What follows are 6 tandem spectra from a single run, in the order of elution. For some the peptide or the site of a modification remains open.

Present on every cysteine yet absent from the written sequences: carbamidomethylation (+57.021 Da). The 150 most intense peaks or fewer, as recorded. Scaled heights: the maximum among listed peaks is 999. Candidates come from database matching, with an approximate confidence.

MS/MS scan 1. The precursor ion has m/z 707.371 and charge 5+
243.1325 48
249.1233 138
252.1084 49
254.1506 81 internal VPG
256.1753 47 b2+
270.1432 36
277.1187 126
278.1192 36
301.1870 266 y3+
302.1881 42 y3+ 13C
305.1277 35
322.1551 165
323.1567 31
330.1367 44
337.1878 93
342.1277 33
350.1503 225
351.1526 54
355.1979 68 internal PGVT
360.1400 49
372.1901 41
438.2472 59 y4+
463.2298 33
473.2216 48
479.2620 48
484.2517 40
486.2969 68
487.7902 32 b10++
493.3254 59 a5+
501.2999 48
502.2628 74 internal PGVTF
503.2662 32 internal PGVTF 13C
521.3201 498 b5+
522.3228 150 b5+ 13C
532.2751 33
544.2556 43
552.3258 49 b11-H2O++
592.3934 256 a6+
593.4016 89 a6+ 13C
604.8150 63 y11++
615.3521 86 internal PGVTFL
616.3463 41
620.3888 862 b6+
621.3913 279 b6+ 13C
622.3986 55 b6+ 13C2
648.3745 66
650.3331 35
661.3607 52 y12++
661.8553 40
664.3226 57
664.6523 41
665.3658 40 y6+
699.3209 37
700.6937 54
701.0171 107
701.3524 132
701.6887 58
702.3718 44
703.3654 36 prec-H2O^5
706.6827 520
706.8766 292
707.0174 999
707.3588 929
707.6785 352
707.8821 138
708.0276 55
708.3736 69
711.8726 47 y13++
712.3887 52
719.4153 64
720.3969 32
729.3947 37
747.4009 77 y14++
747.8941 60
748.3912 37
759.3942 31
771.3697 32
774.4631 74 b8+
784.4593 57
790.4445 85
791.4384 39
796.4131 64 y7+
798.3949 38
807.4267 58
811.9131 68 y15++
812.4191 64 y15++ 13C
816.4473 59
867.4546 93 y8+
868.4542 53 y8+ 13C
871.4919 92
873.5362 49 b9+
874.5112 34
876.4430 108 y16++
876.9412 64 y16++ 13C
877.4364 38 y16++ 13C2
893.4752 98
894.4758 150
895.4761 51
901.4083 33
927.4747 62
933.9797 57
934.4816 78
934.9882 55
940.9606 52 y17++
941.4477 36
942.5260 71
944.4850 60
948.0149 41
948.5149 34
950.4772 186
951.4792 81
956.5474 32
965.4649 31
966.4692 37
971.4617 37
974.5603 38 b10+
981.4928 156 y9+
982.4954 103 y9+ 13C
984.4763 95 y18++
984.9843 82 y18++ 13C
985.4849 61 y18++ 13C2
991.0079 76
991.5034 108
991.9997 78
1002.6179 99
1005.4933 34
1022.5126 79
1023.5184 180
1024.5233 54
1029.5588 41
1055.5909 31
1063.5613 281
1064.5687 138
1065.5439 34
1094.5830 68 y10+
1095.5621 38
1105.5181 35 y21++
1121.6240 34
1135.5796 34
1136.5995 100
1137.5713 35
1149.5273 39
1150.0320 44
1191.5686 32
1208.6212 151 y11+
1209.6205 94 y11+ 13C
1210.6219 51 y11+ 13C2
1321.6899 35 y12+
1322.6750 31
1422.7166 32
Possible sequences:
#1 RVPPAVPGVTFLSGGQSEEEATINLNAMNLHPGK at M+2, 99%
Mods: none
Intensity explained: 35%

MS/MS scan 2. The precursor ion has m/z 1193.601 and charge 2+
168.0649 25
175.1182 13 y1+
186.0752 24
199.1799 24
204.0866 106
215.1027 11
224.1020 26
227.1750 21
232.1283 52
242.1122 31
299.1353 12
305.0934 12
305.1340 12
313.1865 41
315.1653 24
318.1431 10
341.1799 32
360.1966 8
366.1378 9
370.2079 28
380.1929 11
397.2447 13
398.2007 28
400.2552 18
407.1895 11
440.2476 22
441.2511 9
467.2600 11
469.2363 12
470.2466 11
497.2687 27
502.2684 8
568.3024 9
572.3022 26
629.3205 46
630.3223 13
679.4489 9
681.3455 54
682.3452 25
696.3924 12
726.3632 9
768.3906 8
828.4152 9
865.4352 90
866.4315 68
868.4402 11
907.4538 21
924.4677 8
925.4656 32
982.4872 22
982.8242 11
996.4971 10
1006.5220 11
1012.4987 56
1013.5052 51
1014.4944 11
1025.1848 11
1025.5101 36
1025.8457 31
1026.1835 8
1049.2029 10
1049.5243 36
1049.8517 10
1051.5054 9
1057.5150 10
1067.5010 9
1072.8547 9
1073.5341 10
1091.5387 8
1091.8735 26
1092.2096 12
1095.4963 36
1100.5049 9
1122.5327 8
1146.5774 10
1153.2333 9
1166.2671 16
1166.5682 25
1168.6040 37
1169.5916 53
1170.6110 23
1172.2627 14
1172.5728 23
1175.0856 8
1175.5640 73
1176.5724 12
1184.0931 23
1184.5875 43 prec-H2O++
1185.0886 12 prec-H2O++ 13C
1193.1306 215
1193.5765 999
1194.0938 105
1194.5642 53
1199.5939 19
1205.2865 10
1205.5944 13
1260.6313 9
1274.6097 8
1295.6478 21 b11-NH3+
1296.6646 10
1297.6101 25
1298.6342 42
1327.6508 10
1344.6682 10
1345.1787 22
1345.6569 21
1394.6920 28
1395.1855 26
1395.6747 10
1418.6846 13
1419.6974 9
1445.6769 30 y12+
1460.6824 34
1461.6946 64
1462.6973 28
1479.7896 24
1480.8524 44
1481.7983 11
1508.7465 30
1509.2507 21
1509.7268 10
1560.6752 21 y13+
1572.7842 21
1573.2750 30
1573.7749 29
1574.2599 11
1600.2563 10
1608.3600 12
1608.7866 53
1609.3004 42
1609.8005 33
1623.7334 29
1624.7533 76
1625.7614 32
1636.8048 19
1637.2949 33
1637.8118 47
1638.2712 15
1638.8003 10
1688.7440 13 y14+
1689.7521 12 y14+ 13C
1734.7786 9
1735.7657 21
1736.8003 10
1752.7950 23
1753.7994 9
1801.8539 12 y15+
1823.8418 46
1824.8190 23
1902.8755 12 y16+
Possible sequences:
#1 KLQ[Deamidated]LTIQDLEEQLEEEEAAR, 45%

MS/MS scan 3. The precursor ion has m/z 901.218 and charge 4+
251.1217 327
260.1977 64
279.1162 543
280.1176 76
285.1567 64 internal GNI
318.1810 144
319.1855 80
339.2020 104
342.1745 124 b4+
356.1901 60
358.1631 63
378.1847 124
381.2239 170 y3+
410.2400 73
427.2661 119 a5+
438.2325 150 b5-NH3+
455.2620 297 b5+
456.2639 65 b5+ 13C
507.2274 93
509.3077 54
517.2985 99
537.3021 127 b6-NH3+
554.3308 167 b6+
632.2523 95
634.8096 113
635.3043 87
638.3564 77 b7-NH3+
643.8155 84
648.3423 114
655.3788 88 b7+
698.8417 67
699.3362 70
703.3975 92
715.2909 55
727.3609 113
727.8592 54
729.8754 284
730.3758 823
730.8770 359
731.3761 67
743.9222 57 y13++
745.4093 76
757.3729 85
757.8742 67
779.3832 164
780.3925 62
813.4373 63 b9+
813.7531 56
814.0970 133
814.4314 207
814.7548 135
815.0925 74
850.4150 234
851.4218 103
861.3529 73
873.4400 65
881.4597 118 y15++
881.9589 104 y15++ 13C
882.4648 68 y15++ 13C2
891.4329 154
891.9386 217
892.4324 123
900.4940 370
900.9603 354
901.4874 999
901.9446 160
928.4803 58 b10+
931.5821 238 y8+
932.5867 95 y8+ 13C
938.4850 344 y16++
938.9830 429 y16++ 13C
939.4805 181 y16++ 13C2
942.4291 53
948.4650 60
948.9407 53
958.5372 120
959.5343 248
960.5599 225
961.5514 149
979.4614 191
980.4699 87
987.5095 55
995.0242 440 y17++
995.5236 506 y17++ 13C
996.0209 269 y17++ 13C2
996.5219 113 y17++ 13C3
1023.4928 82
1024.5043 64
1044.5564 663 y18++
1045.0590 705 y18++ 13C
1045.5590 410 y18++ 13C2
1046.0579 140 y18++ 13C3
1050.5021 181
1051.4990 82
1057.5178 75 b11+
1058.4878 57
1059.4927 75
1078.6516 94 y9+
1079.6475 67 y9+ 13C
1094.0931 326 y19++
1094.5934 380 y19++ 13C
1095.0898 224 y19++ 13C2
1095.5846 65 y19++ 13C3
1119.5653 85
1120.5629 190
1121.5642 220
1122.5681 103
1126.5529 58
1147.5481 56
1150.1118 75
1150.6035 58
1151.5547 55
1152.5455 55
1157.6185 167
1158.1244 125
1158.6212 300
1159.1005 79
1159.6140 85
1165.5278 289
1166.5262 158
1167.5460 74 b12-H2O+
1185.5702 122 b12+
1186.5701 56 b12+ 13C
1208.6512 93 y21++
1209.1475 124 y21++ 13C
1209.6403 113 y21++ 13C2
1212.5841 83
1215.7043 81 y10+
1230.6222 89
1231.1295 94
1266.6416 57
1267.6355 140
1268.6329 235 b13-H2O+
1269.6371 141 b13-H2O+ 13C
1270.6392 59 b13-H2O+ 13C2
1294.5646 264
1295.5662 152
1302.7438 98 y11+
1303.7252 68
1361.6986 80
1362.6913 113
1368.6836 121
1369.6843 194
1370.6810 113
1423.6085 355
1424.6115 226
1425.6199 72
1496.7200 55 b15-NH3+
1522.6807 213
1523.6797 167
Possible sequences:
#1 AVGNIVTGTDEQTQVVLNCDALSHFPNLLIHPK at M+1, 99%
Mods: only the fixed ones
Intensity explained: 38%

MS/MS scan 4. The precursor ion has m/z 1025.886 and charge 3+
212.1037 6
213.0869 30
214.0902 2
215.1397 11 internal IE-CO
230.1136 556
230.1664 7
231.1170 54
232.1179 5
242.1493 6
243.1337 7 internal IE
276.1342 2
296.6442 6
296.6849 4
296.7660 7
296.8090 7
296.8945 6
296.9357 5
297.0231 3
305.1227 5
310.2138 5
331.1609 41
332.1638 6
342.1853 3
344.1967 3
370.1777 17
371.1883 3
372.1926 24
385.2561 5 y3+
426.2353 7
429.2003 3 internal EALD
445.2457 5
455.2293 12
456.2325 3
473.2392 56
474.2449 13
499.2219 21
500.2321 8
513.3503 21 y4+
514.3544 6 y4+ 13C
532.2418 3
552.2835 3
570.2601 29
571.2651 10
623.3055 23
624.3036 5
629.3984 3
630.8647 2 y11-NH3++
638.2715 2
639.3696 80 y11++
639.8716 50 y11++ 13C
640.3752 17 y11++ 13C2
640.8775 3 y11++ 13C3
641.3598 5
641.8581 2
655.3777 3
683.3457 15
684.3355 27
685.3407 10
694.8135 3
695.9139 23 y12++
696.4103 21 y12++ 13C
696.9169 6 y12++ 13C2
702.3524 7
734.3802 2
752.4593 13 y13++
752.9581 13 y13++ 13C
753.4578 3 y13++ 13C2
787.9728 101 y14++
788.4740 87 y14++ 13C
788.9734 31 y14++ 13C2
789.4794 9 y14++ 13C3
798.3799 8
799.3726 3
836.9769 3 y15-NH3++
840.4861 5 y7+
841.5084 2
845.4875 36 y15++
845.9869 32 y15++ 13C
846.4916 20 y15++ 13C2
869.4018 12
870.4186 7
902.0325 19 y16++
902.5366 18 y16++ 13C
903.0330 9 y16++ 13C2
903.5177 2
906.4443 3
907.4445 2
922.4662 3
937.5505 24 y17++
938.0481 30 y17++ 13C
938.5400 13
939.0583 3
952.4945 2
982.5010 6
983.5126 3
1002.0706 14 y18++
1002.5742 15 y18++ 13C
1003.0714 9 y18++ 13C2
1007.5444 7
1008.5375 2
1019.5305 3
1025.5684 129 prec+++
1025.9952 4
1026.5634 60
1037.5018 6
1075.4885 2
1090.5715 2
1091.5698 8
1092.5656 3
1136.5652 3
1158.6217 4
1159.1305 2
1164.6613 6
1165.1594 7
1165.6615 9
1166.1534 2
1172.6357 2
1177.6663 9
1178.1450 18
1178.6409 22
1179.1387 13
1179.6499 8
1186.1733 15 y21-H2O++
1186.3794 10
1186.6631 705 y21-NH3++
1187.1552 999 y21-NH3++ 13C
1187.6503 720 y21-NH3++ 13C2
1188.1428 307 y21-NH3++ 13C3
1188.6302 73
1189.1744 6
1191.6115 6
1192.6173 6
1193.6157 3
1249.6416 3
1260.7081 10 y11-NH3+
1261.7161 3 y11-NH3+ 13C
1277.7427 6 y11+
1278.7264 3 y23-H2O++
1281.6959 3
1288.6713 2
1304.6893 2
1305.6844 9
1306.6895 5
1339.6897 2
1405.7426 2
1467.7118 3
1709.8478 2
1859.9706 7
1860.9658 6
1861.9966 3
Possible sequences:
#1 EGKADGKCLIEALDAILPPSRPTEKPLR at M+1, 90%
Mods: only the fixed ones
Intensity explained: 71%

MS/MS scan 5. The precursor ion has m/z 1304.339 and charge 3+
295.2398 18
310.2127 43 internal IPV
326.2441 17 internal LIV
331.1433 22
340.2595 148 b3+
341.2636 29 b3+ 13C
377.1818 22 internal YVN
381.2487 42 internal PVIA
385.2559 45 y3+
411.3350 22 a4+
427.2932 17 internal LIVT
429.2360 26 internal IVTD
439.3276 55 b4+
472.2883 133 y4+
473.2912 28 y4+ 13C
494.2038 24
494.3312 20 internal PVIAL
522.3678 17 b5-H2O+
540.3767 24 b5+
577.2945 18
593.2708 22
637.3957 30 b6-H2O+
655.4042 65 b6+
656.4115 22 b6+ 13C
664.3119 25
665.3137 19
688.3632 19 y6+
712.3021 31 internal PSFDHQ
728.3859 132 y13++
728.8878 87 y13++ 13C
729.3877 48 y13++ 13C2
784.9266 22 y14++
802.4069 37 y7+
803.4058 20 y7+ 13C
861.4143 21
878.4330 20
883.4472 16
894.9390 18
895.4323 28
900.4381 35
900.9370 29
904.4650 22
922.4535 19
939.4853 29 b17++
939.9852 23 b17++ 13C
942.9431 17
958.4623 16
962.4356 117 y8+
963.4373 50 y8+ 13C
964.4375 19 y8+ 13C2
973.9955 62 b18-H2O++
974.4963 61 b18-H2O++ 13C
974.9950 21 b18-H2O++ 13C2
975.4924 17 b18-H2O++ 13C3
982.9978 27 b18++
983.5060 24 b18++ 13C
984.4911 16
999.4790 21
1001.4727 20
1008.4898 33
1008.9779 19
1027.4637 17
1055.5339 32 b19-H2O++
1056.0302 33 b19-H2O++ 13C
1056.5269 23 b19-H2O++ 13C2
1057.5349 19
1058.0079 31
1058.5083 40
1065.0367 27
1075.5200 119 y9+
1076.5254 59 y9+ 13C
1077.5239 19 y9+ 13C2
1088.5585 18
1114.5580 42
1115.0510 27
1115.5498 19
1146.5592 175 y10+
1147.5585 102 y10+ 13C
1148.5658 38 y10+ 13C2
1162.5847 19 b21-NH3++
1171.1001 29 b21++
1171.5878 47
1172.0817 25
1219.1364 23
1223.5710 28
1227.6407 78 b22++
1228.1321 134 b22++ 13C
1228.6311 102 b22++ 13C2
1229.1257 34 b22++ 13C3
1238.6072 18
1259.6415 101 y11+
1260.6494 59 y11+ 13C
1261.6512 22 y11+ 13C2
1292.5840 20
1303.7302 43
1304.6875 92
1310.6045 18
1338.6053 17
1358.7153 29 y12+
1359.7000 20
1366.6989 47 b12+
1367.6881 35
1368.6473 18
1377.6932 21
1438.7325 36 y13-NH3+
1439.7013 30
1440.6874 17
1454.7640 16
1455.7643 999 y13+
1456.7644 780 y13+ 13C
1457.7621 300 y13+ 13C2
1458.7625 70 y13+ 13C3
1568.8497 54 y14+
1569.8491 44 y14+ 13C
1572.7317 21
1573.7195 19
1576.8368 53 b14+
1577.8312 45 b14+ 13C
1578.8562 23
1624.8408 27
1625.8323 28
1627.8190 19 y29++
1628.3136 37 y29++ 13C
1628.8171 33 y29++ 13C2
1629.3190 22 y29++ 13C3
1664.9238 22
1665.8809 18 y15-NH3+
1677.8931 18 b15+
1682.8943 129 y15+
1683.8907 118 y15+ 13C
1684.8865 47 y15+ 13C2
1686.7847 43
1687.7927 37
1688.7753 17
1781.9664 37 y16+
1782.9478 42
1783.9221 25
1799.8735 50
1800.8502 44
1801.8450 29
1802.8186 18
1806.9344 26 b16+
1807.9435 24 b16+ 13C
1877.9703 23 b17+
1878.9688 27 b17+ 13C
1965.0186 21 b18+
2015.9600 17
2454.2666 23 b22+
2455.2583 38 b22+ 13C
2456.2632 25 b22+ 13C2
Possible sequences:
#1 LLIVTDPSFDHQPITEASYVNIPVIALCNTDSPLR at M+2, 98%
Mods: only the fixed ones
Intensity explained: 78%

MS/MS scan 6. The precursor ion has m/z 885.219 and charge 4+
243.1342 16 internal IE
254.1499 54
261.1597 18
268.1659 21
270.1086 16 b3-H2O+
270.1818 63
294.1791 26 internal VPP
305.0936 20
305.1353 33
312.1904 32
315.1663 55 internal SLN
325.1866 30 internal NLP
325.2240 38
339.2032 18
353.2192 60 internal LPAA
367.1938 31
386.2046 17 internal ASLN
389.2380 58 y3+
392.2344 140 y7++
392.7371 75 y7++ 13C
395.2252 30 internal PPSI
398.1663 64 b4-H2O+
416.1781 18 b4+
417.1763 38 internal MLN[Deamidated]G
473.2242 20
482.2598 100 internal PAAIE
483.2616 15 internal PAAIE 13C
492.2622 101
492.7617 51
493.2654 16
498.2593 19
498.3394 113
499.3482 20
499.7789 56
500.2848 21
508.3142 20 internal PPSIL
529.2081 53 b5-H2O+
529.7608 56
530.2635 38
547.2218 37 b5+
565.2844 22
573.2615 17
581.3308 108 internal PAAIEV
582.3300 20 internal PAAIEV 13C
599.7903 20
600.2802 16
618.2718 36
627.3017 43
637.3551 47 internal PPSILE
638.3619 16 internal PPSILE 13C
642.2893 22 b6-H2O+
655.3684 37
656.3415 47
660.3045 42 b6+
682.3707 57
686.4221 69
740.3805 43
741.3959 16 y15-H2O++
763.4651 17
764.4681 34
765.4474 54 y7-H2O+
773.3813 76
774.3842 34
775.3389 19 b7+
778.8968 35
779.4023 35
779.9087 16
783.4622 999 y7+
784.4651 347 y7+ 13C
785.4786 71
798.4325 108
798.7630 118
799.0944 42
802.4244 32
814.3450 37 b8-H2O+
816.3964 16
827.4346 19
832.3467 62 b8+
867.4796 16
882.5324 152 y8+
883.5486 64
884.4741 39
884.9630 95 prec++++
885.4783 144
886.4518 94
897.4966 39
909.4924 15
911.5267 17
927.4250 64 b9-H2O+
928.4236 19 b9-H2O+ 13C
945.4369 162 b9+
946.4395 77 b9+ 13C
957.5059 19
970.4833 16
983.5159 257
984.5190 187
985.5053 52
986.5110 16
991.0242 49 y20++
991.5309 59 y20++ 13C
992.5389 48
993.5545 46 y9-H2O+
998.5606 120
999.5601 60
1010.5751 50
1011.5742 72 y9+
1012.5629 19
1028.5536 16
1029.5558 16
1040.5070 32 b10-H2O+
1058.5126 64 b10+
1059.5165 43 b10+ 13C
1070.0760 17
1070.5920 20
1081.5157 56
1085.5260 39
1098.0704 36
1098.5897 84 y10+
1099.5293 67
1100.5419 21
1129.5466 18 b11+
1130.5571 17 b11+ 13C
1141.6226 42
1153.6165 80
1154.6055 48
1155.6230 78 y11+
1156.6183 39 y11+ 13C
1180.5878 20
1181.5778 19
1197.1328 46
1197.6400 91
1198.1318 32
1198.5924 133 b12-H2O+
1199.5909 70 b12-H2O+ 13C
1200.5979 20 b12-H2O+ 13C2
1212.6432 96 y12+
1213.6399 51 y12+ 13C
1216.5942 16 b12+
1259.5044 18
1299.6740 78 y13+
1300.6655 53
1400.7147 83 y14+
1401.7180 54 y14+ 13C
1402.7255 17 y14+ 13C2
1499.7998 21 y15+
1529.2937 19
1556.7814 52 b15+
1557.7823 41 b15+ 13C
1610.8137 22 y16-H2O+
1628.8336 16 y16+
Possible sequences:
#1 EASQMLN[Deamidated]GLLASLNLPAAIEVTSGGSEVPPSILEK at M+1, 90%
Mods: deamidation on N7
Intensity explained: 54%

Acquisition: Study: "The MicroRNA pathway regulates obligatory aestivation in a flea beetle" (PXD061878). Origin (species): Psylliodes chrysocephalus. Recorded for this sample: material: whole body, adult females (pool of 4). The protease used was trypsin. Peptides were fragmented with HCD and the spectra were recorded on Q Exactive.